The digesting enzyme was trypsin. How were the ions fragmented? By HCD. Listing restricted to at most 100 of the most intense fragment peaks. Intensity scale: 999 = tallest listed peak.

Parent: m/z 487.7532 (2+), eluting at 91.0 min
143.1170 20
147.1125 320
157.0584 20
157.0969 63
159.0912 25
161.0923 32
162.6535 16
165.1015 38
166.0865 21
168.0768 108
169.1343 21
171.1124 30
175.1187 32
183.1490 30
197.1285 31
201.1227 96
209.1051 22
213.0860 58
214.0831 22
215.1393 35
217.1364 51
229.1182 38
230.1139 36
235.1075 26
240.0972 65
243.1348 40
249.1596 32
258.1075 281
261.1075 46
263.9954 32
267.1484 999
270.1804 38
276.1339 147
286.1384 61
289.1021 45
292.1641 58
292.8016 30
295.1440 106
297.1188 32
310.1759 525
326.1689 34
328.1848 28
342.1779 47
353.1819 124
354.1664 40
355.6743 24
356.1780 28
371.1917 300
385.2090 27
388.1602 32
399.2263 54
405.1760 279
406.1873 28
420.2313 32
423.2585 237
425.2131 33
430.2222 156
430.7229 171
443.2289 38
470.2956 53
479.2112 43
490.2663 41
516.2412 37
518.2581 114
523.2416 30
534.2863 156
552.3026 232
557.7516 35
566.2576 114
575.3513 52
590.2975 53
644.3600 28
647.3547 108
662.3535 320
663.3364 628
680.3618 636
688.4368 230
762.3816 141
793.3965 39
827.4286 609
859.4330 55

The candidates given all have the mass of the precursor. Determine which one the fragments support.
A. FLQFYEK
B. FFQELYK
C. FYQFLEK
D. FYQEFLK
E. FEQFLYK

Choose B, FFQELYK. Number of matched b and y ions: 2 for A, 7 for B, 2 for C, 2 for D and 5 for E.

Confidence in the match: secure
Matched peaks:
  147.11 y(1)
  310.18 y(2)
  423.26 y(3)
  552.30 y(4)
  680.36 y(5)
  827.43 y(6)
  295.14 b(2)
  292.16 y(2)-H2O
  534.29 y(4)-H2O
  662.35 y(5)-H2O
  663.34 y(5)-NH3
  267.15 a(2)
  215.14 int EL-CO
  230.11 int QE-CO
  240.10 int QE-H2O
  243.13 int EL
  258.11 int QE
  276.13 int FQ
  353.18 int QEL-H2O
  371.19 int QEL
  405.18 int FQE
  518.26 int FQEL
Likely also present: LPDLNC[Carbamidomethyl]LK [z=2] - b(3) 326.17, y(5) 647.35, y(6) 762.38, y(7) 859.43